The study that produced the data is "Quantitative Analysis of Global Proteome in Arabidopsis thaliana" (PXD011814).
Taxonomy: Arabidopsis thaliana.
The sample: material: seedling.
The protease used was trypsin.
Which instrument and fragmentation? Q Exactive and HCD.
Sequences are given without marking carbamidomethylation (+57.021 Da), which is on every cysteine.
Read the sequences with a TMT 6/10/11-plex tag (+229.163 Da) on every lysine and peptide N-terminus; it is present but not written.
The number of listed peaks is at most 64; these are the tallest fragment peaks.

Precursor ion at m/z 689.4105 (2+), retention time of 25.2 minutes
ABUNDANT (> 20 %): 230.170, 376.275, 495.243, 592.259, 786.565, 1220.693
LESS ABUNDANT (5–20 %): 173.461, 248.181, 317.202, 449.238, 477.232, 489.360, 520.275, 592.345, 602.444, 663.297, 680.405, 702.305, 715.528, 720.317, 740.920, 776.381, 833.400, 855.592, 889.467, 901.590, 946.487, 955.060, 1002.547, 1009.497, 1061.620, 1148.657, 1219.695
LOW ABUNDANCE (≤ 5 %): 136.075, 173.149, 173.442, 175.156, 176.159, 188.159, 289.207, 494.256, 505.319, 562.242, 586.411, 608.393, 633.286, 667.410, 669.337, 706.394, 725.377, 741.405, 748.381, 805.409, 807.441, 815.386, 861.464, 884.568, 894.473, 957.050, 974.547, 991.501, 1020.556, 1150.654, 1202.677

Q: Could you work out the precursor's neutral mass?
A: (m/z − 1.00728) × 2 = 1376.806 Da.

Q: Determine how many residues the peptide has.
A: Its length is 8 residues.

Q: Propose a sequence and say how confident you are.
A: SCN[Deamidated]ALLLK [very high]

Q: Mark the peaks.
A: 230.170 is cleaved tag, 289.207 is a1+, 317.202 is b1+, 376.275 is y1+, 449.238 is a2+, 477.232 is b2+, 489.360 is y2+, 592.259 is b3+, 602.444 is y3+, 663.297 is b4+, 680.405 is p-H2O++, 715.528 is y4+, 748.381 is a5+, 776.381 is b5+, 786.565 is y5+, 861.464 is a6+, 884.568 is y6-NH3+, 889.467 is b6+, 901.590 is y6+, 974.547 is a7+, 1002.547 is b7+, 1061.620 is y7+

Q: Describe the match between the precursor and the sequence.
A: The error is -2.8 ppm relative to the theoretical m/z of 689.4124.